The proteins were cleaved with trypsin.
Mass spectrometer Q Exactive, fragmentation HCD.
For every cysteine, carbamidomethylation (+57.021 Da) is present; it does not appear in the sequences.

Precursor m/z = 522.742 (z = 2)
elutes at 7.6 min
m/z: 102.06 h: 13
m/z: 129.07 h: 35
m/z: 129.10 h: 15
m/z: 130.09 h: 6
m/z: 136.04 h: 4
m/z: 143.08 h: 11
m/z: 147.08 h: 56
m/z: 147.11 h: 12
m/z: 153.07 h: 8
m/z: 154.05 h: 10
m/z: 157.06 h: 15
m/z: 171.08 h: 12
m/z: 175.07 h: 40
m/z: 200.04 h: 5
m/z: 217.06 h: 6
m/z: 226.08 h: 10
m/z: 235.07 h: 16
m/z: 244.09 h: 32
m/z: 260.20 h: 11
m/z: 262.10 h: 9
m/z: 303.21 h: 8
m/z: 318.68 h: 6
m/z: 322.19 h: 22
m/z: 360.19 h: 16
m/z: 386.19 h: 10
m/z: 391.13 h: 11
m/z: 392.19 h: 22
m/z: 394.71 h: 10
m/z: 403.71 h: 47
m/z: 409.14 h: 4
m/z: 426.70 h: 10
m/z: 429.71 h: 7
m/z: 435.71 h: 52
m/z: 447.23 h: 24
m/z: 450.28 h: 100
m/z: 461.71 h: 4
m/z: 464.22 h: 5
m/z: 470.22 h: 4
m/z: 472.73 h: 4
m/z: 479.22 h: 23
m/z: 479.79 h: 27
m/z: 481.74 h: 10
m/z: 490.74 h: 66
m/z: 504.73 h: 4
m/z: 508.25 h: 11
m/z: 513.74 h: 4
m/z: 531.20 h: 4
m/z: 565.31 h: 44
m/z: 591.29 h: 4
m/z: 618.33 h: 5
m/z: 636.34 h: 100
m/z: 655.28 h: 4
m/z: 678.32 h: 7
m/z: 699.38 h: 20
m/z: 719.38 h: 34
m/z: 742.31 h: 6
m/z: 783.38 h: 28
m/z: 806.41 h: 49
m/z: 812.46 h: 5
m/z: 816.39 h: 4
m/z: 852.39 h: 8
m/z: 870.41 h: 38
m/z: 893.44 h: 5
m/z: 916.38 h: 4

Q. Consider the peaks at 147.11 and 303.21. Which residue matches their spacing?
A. Taking the difference yields 156.10, in agreement with arginine (R), residue mass 156.10.

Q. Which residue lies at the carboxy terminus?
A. The residue is lysine (K).

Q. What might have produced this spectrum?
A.
  SSSM[Oxidation]ADFRK: very strong, 99%

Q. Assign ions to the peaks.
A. 450.28 = y3, 636.34 = y5, 490.74 = parent-CH4SO^2+, 147.08 = a2, 435.71 = y7^2+, 806.41 = y7-CH4SO, 403.71 = y7-CH4SO^2+, 565.31 = y4, 175.07 = b2, 870.41 = y7, 719.38 = y6-CH4SO, 244.09 = b3-H2O, 783.38 = y6, 447.23 = y8-CH4SO^2+, 479.22 = y8^2+, 392.19 = y6^2+, 360.19 = y6-CH4SO^2+, 235.07 = internal SM[Oxidation], 157.06 = b2-H2O, 129.10 = y1-H2O, 147.11 = y1, 391.13 = b4-H2O, 426.70 = y7-H2O^2+, 262.10 = b3, 303.21 = y2, 130.09 = y1-NH3, 318.68 = y5^2+, 217.06 = internal SM[Oxidation]-H2O, 893.44 = y8-CH4SO, 618.33 = y5-H2O, 513.74 = parent-H2O^2+, 470.22 = y8-H2O^2+, 531.20 = b6-CH4SO, 409.14 = b4

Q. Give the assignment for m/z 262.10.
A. m/z 262.10: b3, the first 3 residues (SSS), charge 1+.

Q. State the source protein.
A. NAD-dependent protein deacylase sirtuin-5, mitochondrial (SIRT5, Q9NXA8), residues 37 to 45.

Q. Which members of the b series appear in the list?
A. b2, b3 and b4.